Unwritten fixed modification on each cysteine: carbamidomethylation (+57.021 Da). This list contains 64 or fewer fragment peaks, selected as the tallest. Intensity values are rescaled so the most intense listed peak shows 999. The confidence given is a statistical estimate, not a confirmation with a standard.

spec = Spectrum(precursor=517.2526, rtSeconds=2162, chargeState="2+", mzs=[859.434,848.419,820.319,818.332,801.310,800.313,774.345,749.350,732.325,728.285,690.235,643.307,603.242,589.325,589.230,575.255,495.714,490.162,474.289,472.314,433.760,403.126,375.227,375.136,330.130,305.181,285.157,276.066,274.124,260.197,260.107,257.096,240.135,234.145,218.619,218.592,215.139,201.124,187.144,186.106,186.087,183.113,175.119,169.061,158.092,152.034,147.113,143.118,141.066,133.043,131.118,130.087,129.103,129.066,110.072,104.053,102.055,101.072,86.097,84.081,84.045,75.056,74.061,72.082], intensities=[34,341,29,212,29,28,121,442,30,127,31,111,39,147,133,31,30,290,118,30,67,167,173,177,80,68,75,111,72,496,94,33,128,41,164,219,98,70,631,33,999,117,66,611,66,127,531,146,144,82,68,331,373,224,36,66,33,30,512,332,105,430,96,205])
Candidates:
#1 GQVCDVDIK - 99%
Mods: only the fixed ones; Precursor mass error: -0.3 ppm; Matched intensity: 61%; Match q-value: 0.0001; Source protein: Sodium/potassium-transporting ATPase subunit beta-2 (nrv2, Q24048); Residues: 162-170; Measured neutral mass: 1032.491 Da; Order not fixed by the main ion series: G1-Q2
Matched peaks: 147.113 y1; 260.197 y2; 375.227 y3; 474.289 y4; 589.325 y5; 749.350 y6; 848.419 y7; 186.087 b2; 285.157 b3; 129.103 y1-H2O; 130.087 y1-NH3; 732.325 y6-NH3; 169.061 b2-NH3; 158.092 a2; 260.107 internal VC; 276.066 internal CD; 330.130 internal DVD; 375.136 internal VCD; 490.162 internal CDVD; 72.082 Imm-V; 84.045 Imm-Q-NH3; 84.081 Imm-K-NH3; 86.097 Imm-L/I; 101.072 Imm-Q; 133.043 Imm-C(cam)

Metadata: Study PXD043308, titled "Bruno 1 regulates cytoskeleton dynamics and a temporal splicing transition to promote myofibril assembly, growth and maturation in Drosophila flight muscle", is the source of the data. In terms of species, the sample is from Drosophila melanogaster. Sample conditions: material: flight muscle. Enzyme used for proteolysis: trypsin. Note that the data were acquired on Q Exactive HF with HCD fragmentation.